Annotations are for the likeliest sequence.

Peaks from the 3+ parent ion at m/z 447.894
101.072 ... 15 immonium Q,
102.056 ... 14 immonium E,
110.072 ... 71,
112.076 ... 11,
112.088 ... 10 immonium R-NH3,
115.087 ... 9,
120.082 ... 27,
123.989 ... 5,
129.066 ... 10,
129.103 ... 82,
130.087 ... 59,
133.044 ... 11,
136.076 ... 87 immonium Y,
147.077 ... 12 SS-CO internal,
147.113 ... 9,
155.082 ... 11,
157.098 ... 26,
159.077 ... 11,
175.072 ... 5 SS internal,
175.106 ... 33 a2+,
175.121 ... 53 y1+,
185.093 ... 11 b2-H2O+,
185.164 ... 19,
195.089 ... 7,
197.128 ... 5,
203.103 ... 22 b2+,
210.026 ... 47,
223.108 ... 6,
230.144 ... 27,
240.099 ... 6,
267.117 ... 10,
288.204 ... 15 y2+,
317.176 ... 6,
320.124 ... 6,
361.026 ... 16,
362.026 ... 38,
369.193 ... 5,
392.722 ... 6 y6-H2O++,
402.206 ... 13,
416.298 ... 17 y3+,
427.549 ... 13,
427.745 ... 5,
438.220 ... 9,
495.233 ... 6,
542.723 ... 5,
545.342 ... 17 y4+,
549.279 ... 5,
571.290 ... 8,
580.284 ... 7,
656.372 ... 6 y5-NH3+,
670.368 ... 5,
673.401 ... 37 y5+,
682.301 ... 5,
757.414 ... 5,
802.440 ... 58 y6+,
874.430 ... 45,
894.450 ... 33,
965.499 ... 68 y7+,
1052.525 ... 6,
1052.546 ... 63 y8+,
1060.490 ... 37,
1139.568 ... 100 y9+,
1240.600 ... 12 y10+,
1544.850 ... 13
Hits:
#1 TTSSYEQEKLR	very strong
Modifications: none
Elemental formula: C56H92N16O22
Theoretical neutral mass: 1340.6572 Da
Cleavages seen: 10 of 10
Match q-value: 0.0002
Species: Acanthamoeba castellanii
Neutral mass: 1340.660 Da
Residues the ladder does not order: none

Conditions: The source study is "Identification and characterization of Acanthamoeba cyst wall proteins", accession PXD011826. Species of origin: Acanthamoeba castellanii str. Neff. Conditions of this sample: strain: Neff; material: purified mature cyst walls. Digest: trypsin.